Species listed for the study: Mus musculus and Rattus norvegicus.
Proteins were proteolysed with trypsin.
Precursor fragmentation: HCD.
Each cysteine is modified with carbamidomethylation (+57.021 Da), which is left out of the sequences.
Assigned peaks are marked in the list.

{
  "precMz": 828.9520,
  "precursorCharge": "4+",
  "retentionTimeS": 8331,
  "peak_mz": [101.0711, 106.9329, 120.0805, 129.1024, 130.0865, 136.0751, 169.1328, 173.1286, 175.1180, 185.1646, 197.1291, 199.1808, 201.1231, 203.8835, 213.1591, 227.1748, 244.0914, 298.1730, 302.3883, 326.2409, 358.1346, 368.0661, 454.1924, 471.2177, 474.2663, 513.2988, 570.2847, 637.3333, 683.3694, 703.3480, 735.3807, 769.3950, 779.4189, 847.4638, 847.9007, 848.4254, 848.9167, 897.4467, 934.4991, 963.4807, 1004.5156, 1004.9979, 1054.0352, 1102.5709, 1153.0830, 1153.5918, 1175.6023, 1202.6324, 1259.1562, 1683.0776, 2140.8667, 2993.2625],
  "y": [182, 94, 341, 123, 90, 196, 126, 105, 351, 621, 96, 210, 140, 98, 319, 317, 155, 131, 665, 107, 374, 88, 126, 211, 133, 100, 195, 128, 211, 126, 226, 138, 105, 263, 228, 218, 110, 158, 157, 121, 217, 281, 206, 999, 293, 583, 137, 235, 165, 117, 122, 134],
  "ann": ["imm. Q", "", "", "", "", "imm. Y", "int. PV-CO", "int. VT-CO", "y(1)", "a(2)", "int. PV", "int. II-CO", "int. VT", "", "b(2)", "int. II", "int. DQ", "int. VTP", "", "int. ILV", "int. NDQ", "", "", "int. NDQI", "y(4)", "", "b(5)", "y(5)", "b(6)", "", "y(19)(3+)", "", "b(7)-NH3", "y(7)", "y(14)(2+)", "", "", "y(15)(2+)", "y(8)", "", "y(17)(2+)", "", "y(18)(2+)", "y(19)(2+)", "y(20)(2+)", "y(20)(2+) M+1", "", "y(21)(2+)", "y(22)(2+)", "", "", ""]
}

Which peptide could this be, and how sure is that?
LVNDQIILVTPVTIVHEIDHESPLYALDR
Certainty: 99%

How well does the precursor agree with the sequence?
The calculated m/z equals 828.9514; accordingly, the error equals +0.7 ppm.

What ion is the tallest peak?
Ion: y(19)(2+). m/z: 1102.5709. Corresponds to the last 19 residues (PVTIVHEIDHESPLYALDR), charge 2+.